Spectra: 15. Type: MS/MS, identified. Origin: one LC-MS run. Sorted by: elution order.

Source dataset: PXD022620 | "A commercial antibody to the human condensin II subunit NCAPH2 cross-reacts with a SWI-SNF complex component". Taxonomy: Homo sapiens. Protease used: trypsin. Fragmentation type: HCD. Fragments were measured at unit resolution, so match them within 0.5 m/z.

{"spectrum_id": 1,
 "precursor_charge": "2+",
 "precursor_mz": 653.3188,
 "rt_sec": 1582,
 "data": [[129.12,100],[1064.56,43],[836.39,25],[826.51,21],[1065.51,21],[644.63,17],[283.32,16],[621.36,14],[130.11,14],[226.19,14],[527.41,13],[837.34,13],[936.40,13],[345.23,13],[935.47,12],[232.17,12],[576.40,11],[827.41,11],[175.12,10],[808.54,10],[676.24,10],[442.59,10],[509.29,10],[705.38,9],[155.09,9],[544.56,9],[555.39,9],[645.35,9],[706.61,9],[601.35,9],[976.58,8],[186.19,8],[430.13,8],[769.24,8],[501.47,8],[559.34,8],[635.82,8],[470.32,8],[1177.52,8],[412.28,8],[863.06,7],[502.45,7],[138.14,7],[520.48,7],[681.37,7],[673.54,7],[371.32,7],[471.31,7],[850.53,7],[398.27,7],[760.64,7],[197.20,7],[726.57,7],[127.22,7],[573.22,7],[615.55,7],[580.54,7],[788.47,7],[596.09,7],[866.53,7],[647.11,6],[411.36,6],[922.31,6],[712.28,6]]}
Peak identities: 175.12 y1, 371.32 b3, 470.32 b4, 559.34 y5-NH3, 576.40 y5, 601.35 b5, 644.63 p-H2O++, 705.38 y6, 826.51 b7-H2O, 836.39 y7, 837.34 y7 iso1, 935.47 y8, 1064.56 y9, 1065.51 y9 iso1, 1177.52 y10
Peptide: KIEVMENPSCR
Reliability: fairly high, 90%
Precursor neutral mass: 1304.623 Da

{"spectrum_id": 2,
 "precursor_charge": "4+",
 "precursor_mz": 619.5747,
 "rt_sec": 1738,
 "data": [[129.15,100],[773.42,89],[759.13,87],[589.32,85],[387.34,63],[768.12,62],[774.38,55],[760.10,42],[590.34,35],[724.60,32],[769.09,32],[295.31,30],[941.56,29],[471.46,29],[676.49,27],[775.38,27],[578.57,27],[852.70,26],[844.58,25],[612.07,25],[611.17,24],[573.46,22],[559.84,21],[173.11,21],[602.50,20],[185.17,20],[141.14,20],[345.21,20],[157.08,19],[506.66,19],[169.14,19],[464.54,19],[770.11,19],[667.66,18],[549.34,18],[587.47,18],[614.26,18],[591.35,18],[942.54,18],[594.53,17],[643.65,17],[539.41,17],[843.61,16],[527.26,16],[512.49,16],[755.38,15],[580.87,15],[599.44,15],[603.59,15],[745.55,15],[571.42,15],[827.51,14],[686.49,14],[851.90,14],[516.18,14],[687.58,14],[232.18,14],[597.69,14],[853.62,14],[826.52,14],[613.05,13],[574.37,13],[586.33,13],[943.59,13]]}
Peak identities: 129.15 y1-H2O, 295.31 y7++, 387.34 y9++, 471.46 a4 or y11++, 589.32 y7, 590.34 y7 iso1, 667.66 b13++, 676.49 y8, 724.60 b15++, 768.12 b16++, 773.42 y9, 774.38 y9 iso1, 826.52 y10-H2O, 827.51 y10-NH3, 844.58 y10, 941.56 y11, 942.54 y11 iso1
Peptide: KLKEPGPPLASSQGGSPAPSPAGCGGK
Reliability: fairly high, 90%
Precursor neutral mass: 2474.270 Da

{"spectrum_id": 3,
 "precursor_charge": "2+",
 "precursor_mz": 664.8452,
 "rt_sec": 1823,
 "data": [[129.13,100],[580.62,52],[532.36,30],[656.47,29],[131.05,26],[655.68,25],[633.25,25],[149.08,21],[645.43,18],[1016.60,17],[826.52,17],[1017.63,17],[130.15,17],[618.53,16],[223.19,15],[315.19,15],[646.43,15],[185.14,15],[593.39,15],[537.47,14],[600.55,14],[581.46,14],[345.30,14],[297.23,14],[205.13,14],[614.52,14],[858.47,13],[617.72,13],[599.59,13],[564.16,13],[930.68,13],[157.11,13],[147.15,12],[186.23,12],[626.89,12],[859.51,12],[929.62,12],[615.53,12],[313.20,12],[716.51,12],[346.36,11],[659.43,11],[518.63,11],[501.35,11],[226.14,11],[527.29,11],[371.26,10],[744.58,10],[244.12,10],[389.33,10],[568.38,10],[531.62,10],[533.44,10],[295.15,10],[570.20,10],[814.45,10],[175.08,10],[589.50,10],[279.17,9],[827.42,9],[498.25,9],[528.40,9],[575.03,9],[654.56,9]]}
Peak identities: 129.13 y1-H2O, 147.15 y1, 226.14 y2-H2O, 244.12 y2, 295.15 b3-H2O, 313.20 b3, 826.52 b8, 827.42 b8 iso1, 929.62 y8 or b9, 1016.60 y9
Peptide: NPTSPCLICRPK
Reliability: fairly high, 90%
Precursor neutral mass: 1327.676 Da

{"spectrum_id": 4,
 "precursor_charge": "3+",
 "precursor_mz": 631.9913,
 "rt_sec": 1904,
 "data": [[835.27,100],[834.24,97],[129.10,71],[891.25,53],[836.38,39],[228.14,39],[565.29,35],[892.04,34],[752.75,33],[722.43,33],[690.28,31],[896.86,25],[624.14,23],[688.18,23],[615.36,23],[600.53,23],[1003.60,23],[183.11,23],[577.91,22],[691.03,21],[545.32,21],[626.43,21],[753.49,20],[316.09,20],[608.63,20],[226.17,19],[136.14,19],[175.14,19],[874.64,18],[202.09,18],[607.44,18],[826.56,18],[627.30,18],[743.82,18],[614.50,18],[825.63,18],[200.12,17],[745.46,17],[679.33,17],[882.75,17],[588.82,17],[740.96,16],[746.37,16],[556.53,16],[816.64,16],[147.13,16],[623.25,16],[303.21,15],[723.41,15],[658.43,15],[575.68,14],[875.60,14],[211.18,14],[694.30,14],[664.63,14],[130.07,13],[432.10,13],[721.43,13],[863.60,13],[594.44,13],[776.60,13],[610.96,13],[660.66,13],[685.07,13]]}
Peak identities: 136.14 immonium Y, 175.14 y1, 200.12 a2, 211.18 b2-NH3, 228.14 b2, 303.21 y2, 432.10 y3, 545.32 y4, 556.53 y13+++, 623.25 y10++, 658.43 y5, 688.18 y11++, 745.46 y6, 752.75 y12++, 834.24 y13++, 874.64 y7, 891.25 y14++ or b7, 1003.60 y8
Peptide: LNYEENKEESLLEKR
Reliability: high, 99%
Calculated monoisotopic mass: 1892.9480 Da
Mass error: +2.2 ppm
Backbone bonds with an ion: 12 of 14
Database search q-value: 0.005
Precursor neutral mass: 1892.952 Da
Residues whose order the peaks leave open: L1-N2, N6-K7

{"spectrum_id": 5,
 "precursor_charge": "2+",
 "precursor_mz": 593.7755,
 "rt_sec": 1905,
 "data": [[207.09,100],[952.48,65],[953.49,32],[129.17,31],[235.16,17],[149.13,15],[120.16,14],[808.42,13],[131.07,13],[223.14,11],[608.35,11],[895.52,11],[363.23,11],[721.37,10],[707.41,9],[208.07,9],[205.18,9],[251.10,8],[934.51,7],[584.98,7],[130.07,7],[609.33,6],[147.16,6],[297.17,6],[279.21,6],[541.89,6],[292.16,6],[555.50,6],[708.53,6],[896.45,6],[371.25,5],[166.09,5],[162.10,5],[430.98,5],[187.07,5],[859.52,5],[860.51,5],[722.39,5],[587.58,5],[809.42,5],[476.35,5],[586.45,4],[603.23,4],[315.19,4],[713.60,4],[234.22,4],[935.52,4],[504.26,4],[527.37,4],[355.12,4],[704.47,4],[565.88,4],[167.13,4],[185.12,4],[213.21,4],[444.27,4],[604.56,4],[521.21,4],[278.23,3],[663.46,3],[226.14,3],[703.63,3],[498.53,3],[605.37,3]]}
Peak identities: 120.16 immonium F, 129.17 y1-H2O, 147.16 y1, 207.09 a2, 235.16 b2, 292.16 b3, 363.23 y3, 476.35 y4, 586.45 y5-H2O, 707.41 y6, 808.42 y7, 809.42 y7 iso1, 895.52 y8, 896.45 y8 iso1, 934.51 y9-H2O, 952.48 y9, 953.49 y9 iso1
Peptide: SFGSTCQLSEK
Reliability: fairly high, 90%
Precursor neutral mass: 1185.536 Da

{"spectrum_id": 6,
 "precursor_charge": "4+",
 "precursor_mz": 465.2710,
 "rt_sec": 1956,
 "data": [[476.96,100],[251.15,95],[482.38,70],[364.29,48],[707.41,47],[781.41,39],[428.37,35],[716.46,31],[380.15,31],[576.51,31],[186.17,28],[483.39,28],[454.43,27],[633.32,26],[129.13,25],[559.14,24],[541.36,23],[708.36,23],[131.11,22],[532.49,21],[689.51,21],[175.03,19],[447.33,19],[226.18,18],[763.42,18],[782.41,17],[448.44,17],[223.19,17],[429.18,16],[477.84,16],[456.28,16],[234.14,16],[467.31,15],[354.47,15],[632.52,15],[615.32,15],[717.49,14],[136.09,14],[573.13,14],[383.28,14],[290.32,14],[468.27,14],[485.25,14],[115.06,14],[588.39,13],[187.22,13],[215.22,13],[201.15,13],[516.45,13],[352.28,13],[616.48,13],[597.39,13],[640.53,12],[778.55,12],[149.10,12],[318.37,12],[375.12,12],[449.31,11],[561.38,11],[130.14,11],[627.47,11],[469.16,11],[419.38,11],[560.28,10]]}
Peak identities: 129.13 a1, 175.03 y1, 290.32 b5++, 354.47 b6++, 383.28 b3, 428.37 y7++, 476.96 y8++, 482.38 b4, 483.39 b4 iso1, 561.38 b5-H2O, 576.51 y10++, 627.47 y5, 640.53 y11++, 707.41 b6, 708.36 b6 iso1, 778.55 b7
Peptide: RLLVPQAQPPMPAQRR
Reliability: high, 99%
Calculated monoisotopic mass: 1857.0519 Da
Mass error: +1.6 ppm
Backbone bonds with an ion: 9 of 15
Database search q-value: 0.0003
Precursor neutral mass: 1857.055 Da
Residues whose order the peaks leave open: R1-L3, P10-M11, P12-R15

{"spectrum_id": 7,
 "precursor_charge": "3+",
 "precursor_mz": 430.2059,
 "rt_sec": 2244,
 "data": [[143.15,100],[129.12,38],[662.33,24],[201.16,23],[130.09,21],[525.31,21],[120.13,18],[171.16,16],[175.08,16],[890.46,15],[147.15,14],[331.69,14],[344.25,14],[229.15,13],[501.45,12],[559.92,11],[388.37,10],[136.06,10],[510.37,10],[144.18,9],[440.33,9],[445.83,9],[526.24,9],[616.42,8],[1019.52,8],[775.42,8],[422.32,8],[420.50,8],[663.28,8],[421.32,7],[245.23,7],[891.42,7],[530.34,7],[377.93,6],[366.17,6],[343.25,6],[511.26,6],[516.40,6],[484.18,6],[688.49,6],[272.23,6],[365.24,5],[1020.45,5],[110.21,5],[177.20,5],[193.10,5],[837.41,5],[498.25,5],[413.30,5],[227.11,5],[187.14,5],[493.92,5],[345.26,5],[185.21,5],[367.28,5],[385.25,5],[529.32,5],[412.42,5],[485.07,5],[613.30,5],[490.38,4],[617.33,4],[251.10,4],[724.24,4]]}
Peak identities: 110.21 immonium H, 129.12 y1-H2O, 143.15 a2, 147.15 y1, 171.16 b2, 331.69 y6++, 365.24 y3, 388.37 y7++, 422.32 y4, 445.83 y8++, 501.45 y9-H2O++, 510.37 y9++, 525.31 y5, 526.24 y5 iso1, 559.92 y10++, 616.42 y11++, 662.33 y6, 663.28 y6 iso1, 775.42 y7, 890.46 y8, 891.42 y8 iso1, 1019.52 y9, 1020.45 y9 iso1
Peptide: GIVEDIHCGSMK
Reliability: fairly high, 90%
Precursor neutral mass: 1287.596 Da

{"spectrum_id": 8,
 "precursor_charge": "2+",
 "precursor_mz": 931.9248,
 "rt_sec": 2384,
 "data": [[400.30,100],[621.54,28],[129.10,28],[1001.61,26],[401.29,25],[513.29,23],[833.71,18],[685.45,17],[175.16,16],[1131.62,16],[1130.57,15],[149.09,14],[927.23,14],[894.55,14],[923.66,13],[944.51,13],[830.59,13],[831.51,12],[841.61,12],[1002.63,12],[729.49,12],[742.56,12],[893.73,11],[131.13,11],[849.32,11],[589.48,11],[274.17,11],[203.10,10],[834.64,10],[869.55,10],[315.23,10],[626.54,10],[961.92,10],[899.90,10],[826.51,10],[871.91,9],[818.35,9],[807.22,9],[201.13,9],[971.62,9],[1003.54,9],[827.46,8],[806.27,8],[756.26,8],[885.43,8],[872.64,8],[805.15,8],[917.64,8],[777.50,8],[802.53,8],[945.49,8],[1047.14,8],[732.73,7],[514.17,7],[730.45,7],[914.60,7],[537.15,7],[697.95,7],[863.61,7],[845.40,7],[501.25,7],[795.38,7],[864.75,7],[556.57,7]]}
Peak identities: 175.16 y1 or a2, 203.10 b2, 274.17 b3, 400.30 y3, 401.29 y3 iso1, 501.25 y9++, 513.29 y4, 514.17 y4 iso1, 626.54 y5, 729.49 y6, 730.45 y6 iso1, 795.38 y14++, 830.59 y7, 845.40 b8-NH3, 944.51 y8, 945.49 y8 iso1, 1001.61 y9, 1002.63 y9 iso1, 1130.57 y10
Peptide: MAAENSEEGNTCIIPQR
Reliability: fairly high, 90%
Precursor neutral mass: 1861.835 Da

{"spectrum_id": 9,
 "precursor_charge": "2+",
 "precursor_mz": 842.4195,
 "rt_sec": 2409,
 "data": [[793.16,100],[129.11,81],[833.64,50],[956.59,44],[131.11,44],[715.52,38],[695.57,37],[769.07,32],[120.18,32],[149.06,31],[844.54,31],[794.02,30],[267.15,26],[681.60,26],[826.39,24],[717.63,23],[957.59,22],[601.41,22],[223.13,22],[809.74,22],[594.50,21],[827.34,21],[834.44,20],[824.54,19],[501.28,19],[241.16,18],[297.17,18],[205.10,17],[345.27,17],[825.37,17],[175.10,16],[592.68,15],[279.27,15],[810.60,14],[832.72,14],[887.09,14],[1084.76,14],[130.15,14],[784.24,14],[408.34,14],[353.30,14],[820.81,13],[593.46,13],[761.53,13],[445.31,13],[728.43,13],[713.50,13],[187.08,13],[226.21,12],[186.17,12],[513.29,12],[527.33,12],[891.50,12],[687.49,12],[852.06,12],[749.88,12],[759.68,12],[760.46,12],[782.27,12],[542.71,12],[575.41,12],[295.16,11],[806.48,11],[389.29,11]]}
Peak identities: 175.10 y1, 267.15 a2, 295.16 b2, 345.27 y3, 527.33 y5-NH3, 594.50 y11++, 601.41 y6, 695.57 y13++, 715.52 y7, 728.43 b6, 769.07 y14++, 833.64 p-H2O++, 956.59 y9, 957.59 y9 iso1, 1084.76 y10
Peptide: FFSDCKIQNGAQGIR
Reliability: fairly high, 90%
Precursor neutral mass: 1682.824 Da

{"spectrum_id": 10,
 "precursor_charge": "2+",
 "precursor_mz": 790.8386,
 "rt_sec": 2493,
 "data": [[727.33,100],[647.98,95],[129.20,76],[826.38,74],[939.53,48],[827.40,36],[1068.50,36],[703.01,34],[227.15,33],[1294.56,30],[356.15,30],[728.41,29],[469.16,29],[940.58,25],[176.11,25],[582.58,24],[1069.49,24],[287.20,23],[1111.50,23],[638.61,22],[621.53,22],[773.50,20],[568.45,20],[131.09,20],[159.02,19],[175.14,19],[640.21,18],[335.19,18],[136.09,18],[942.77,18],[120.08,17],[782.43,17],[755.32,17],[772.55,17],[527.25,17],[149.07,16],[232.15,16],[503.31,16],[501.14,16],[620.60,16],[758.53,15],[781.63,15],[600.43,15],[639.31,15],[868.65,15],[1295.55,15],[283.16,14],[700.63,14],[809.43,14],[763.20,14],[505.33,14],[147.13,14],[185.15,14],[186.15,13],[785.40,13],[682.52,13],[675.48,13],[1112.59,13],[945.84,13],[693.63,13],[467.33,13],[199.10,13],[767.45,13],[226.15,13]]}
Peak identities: 131.09 a2, 159.02 b2, 175.14 y1, 232.15 y2, 287.20 b3, 335.19 y3, 356.15 a4, 640.21 y6, 647.98 y12++, 703.01 y13-H2O++, 727.33 y7, 728.41 y7 iso1, 755.32 b7, 826.38 y8, 827.40 y8 iso1, 939.53 y9, 940.58 y9 iso1, 1068.50 y10, 1069.49 y10 iso1, 1294.56 y12, 1295.55 y12 iso1
Peptide: TGQPEELVSCSDCGR
Reliability: fairly high, 90%
Precursor neutral mass: 1579.663 Da

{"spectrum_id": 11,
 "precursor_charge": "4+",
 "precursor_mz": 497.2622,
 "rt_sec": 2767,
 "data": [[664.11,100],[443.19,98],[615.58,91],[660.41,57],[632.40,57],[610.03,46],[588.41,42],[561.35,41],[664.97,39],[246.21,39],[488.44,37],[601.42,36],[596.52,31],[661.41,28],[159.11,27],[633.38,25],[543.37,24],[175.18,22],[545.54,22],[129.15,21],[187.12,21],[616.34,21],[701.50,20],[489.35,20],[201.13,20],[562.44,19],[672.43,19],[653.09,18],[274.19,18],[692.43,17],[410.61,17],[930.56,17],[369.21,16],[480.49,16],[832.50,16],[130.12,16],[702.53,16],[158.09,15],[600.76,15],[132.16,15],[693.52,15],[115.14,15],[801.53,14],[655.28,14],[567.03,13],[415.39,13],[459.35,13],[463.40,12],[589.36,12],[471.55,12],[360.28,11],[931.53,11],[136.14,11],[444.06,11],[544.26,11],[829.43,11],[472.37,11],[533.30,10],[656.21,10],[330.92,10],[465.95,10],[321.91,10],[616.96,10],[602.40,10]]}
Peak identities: 136.14 immonium Y, 158.09 y1-NH3, 175.18 y1, 330.92 b6++, 443.19 y12+++, 465.95 y8++, 488.44 y4, 533.30 a5, 561.35 b5, 562.44 b5 iso1, 567.03 y10++, 601.42 y5, 602.40 y5 iso1, 615.58 y11++, 632.40 a6, 660.41 b6, 661.41 b6 iso1, 664.11 y12++, 672.43 y6, 801.53 y7, 930.56 y8, 931.53 y8 iso1
Peptide: GRPYSVPPCVEEALGQKR
Reliability: fairly high, 90%
Precursor neutral mass: 1985.020 Da

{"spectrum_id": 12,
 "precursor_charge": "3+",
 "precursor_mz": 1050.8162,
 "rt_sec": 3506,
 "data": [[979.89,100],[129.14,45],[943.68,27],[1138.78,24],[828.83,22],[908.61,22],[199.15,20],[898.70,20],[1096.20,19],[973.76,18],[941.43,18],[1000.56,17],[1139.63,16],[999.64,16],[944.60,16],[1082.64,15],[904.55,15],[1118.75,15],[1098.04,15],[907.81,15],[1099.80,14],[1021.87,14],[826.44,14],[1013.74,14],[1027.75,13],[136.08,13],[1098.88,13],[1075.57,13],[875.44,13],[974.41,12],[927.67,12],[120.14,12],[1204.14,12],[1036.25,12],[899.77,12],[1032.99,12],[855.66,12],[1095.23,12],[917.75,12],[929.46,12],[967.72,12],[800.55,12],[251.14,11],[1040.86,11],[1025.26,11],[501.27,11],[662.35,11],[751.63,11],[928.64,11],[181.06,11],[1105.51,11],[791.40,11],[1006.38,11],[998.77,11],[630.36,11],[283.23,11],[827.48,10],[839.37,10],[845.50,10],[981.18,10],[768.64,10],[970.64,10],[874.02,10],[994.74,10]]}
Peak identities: 129.14 y1-H2O, 136.08 immonium Y, 662.35 y6, 791.40 y7, 800.55 y14++, 828.83 y15++, 875.44 b8, 904.55 y8, 943.68 y18++, 979.89 y28+++, 1095.23 y21++, 1138.78 y22++
Peptide: VDPTYGLESSCIAGTGPDEPEKLEGAEEEK
Reliability: fairly high, 90%
Precursor neutral mass: 3149.427 Da

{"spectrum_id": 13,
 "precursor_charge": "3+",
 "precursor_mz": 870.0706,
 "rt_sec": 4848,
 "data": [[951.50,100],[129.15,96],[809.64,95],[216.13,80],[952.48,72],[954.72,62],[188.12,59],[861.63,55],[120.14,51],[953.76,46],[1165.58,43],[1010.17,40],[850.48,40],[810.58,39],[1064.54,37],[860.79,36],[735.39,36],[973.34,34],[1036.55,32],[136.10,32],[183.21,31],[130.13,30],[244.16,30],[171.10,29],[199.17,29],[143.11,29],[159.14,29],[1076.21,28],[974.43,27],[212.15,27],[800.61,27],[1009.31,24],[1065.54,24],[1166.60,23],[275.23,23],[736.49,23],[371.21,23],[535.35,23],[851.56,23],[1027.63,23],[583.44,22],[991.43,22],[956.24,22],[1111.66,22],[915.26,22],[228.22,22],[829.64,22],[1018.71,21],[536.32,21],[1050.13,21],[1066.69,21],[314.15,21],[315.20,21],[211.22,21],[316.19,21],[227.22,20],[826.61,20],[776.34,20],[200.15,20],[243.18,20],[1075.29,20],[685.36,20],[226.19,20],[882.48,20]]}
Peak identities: 129.15 y1-H2O, 159.14 immonium W, 188.12 a2, 199.17 b2-NH3, 216.13 b2, 275.23 y2, 371.21 b4-NH3, 535.35 y4, 583.44 y10++, 685.36 b7-NH3, 735.39 y6, 800.61 y14-H2O++, 809.64 y14++, 829.64 b15++, 850.48 y7, 851.56 y7 iso1, 860.79 y15++, 951.50 y8, 952.48 y8 iso1, 953.76 y16++, 973.34 b9-H2O or b18++, 991.43 b9, 1064.54 y9, 1065.54 y9 iso1, 1165.58 y10, 1166.60 y10 iso1
Peptide: NTGDADQWCPLLETLTDAEMEKK
Reliability: fairly high, 90%
Precursor neutral mass: 2607.190 Da

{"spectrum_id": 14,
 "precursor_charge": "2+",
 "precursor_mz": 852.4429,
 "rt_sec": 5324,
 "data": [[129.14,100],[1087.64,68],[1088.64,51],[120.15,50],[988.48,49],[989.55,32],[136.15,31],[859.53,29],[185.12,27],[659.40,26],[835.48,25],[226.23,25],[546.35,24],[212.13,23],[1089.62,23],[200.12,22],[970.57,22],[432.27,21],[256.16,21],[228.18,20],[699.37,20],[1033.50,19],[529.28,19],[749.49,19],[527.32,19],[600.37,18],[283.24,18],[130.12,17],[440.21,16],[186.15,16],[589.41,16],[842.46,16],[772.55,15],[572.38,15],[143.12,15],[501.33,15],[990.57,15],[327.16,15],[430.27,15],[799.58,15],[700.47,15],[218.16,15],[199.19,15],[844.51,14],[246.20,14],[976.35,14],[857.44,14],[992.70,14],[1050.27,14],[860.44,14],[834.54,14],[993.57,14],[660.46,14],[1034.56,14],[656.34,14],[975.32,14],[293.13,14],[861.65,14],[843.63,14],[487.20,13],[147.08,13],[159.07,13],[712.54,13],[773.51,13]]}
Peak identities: 129.14 y1-H2O, 143.12 b2, 147.08 y1, 159.07 immonium W, 212.13 b3-H2O, 228.18 y2-H2O, 246.20 y2, 327.16 b4-NH3, 432.27 y3, 487.20 b6-NH3, 529.28 y4-NH3, 546.35 y4, 659.40 y5, 660.46 y5 iso1, 699.37 b8-NH3, 772.55 y6, 842.46 y7-NH3, 859.53 y7, 860.44 y7 iso1, 970.57 y8-H2O, 988.48 y8, 989.55 y8 iso1, 1087.64 y9, 1088.64 y9 iso1
Peptide: AASNCGIVESILNWVK
Reliability: fairly high, 90%
Precursor neutral mass: 1702.871 Da

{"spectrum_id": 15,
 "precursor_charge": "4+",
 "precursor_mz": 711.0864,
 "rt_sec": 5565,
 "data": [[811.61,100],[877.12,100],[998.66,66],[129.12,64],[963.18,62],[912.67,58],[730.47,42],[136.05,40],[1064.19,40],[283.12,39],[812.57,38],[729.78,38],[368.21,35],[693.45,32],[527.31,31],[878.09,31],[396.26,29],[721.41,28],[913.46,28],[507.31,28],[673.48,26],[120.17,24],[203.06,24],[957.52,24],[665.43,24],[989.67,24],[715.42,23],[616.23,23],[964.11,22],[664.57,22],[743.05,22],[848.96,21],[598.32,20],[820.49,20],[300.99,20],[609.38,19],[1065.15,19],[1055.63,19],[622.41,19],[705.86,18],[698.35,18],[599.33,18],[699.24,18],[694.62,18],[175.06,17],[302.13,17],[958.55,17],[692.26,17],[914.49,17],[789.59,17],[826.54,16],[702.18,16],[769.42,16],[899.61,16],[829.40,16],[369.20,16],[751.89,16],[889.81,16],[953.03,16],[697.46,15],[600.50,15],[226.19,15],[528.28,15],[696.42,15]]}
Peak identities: 129.12 y1-H2O, 136.05 immonium Y, 283.12 b3-H2O, 300.99 b3, 396.26 b4-H2O, 507.31 y4, 527.31 b5-H2O, 598.32 b6-H2O, 616.23 b6, 622.41 y5, 673.48 y11++, 692.26 b13++, 697.46 b7-H2O, 698.35 b7-NH3, 715.42 b7, 721.41 y6, 729.78 y12++, 743.05 y19+++, 811.61 y13++, 820.49 y7, 829.40 b8-NH3, 877.12 y14++, 912.67 y15++, 957.52 y8, 958.55 y8 iso1, 963.18 y16++, 998.66 y17++, 1064.19 y18++
Peptide: EGNIMAVMATAMYLQMEHVVDTCRK
Reliability: fairly high, 90%
Precursor neutral mass: 2840.316 Da